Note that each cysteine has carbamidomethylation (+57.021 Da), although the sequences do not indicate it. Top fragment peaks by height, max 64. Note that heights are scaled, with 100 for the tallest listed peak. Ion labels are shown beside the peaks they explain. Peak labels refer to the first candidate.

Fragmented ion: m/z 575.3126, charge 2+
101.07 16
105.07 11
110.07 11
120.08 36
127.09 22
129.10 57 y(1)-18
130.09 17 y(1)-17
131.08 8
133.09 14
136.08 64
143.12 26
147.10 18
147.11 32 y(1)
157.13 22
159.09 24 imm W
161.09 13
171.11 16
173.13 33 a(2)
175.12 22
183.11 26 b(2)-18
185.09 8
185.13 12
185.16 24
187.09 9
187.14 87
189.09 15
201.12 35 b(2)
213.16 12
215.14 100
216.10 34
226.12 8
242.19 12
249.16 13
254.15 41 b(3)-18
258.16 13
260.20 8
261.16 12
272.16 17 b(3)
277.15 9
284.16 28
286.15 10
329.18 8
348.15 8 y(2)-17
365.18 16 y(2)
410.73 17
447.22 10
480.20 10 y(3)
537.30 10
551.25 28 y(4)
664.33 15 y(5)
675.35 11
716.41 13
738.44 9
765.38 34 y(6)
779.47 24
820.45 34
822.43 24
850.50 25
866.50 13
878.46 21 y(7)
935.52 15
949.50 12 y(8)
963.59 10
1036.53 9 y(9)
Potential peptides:
1. LSAITIADW(+31.99)K [good, 90%]
Molecular formula: C52H84N12O17
Calculated monoisotopic mass: 1148.6077 Da
Mass error: +2.5 ppm
Share of listed intensity explained: 32%
Backbone bonds with an ion: 9 of 9
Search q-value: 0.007
Measured neutral mass: 1148.611 Da
Order taken from the database: none

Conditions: The sample under study is from Arabidopsis thaliana. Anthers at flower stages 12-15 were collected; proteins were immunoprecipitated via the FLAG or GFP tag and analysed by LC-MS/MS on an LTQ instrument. Proteins were digested with trypsin. Instrument = LTQ; fragmentation = HCD.